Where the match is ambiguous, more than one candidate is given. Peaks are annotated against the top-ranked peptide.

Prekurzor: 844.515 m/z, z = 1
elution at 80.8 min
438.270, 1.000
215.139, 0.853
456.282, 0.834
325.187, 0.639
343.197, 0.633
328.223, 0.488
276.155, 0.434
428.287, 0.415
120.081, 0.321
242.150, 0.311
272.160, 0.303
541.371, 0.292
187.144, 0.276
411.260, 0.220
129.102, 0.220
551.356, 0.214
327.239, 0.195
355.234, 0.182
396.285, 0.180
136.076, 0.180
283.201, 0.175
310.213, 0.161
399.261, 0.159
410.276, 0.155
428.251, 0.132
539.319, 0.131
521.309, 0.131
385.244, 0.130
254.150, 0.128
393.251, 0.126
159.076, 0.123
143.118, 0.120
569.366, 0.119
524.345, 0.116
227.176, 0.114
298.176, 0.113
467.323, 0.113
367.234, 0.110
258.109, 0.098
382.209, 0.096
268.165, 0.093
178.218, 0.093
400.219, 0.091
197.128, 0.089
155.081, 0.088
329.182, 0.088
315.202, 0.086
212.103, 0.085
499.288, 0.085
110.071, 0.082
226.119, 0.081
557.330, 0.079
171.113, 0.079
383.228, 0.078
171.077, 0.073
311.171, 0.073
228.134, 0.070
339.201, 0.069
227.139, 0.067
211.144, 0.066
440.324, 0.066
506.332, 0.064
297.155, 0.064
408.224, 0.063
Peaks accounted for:
mz,ion
187.14,a2
215.14,b2
242.15,internal-LAG
254.15,internal-GIT-H2O
272.16,internal-GIT
276.16,y3
328.22,b3
329.18,internal-GITG
343.20,internal-AGIT
355.23,internal-LLAG
399.26,b4
428.25,y5-H2O
428.29,a5
438.27,b5-H2O
456.28,b5
499.29,y6-H2O
541.37,a6
551.36,b6-H2O
569.37,b6
Sequence: TLLAGITGV
Confidence in the match: 99%
Elemental formula: C38H69N9O12; Matched intensity: 55%; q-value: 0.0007; Stretches of unproven order: T1-L2, T7-V9

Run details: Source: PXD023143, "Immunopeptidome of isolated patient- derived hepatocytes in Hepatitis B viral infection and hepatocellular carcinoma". Organism: Homo sapiens. The sample: extract: HLA-I bound peptides (immunoprecipitation). These are peptides measured without any protease digest. Fragmentation by HCD; spectra measured on Orbitrap Fusion Lumos.